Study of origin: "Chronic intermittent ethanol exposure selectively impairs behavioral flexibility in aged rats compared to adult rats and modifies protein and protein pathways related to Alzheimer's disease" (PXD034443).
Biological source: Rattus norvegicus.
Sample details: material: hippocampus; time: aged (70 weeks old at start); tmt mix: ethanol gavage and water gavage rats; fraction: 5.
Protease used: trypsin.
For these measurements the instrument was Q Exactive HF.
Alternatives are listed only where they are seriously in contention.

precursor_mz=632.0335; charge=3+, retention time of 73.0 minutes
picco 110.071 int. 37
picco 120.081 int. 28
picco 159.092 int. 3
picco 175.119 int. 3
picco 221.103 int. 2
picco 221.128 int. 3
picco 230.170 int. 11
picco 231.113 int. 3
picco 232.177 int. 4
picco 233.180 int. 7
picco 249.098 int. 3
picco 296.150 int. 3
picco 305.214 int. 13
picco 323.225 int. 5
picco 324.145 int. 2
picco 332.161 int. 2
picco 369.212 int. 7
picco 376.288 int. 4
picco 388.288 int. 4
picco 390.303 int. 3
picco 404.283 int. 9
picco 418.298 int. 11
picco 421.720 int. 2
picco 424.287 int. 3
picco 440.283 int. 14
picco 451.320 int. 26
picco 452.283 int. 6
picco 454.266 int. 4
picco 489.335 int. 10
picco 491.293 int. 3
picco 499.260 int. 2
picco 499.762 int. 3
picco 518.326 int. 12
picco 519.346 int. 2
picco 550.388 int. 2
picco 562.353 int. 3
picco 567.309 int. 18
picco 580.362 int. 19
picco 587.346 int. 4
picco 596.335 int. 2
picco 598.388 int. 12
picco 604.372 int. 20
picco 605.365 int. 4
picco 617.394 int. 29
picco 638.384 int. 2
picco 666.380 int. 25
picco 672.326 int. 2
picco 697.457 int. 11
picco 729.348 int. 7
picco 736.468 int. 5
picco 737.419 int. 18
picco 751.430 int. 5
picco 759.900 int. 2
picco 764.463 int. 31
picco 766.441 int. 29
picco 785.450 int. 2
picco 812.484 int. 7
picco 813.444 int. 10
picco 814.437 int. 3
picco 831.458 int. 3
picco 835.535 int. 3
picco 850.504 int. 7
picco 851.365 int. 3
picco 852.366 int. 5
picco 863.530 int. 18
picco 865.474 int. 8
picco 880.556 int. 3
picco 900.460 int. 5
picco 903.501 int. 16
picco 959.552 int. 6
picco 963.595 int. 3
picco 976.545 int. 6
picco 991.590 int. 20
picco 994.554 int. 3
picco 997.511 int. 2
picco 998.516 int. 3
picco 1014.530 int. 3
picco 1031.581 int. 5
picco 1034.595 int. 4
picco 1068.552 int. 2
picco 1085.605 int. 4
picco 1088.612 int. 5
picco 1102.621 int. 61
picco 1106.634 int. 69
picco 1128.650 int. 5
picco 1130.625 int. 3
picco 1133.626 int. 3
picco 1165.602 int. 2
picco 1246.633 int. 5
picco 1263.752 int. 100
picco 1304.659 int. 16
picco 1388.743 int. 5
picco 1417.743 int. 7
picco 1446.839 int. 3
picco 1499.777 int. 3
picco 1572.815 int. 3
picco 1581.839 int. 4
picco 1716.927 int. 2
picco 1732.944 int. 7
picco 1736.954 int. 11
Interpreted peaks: 451.320 [y1 +K[+304.2071]]; 580.362 [y2 +E]; 766.441 [y3 +W]; 903.501 [y4 +H]; 1130.625 [y6 +VQ]; 418.298 [b1 +[+304.2071]-L]; 489.335 [b2 +A]; 617.394 [b3 +Q]; 764.463 [b4 +F]; 863.530 [b5 +V]; 991.590 [b6 +Q]; 1128.650 [b7 +H]; 562.353 [y2-H2O]; 1014.530 [y5-NH3]; 390.303 [a1]; 736.468 [a4]; 835.535 [a5]; 963.595 [a6]; 110.071 [immonium H]; 120.081 [immonium F]; 159.092 [immonium W]; 305.214 [whole tag]
Matches:
1. [+304.2071]-LAQFVQHWEK[+304.2071] (99%)
Precursor error: +1.5 ppm; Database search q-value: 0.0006; Measured neutral mass: 1893.079 Da; Residues the ladder does not order: none